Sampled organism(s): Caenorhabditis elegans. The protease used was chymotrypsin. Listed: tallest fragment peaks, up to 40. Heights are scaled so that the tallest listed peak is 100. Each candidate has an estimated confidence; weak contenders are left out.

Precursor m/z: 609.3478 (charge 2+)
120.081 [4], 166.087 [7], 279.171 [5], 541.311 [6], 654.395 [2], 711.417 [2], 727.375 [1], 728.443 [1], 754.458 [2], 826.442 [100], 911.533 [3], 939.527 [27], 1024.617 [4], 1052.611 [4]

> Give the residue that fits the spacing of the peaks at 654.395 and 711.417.
The step is 57.022; glycine (G) has residue mass 57.021 and matches it.

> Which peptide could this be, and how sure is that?
VARVDIGDILF - 99%

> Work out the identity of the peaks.
ion	m/z
b8	826.442
b9	939.527
y1	166.087
b5	541.311
y2	279.171
b10	1052.611
immonium F	120.081
a10	1024.617
a9	911.533
b6	654.395
b7	711.417

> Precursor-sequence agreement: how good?
Taking 609.3481 as the calculated m/z, the error equals -0.4 ppm.